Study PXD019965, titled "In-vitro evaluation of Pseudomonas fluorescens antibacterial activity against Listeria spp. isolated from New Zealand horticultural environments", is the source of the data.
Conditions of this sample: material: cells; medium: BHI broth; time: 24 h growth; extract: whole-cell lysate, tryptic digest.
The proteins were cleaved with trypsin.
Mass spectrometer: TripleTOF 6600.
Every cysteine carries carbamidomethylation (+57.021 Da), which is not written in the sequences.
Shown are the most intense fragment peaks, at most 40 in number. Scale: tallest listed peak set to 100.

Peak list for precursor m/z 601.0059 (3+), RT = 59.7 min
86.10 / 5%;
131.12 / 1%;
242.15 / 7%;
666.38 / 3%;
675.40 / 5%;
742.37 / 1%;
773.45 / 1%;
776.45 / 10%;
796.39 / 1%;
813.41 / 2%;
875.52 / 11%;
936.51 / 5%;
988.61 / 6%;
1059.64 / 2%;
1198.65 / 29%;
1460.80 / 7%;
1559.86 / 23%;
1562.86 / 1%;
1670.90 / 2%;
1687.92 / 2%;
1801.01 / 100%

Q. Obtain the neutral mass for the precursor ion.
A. Taking the proton mass 1.00728 off the m/z and then multiplying by 3 gives 1799.996 Da.

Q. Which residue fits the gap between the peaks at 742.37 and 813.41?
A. Difference 71.04, in line with alanine (A) (residue mass 71.04).

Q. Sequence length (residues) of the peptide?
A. Residue count: 17.

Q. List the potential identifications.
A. IQVEGNTAIVTGTEKLK
How sure: high
Other possibilities: none in contention

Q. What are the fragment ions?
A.
- 675.40: y6+
- 776.45: y7+
- 875.52: y8+
- 988.61: y9+
- 1059.64: y10+
- 666.38: y13++
- 1460.80: y14+
- 1559.86: y15+
- 1687.92: y16+
- 242.15: b2+
- 742.37: b7+
- 813.41: b8+
- 1670.90: y16-NH3+
- 796.39: b8-NH3+
- 1801.01: precursor+
- 86.10: imm. L/I

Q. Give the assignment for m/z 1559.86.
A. It is y15+ at m/z 1559.86: the last 15 residues (VEGNTAIVTGTEKLK), charge 1+.

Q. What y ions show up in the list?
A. y6, y7, y8, y9, y10, y13, y14, y15 and y16.

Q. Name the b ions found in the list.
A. b2, b7 and b8.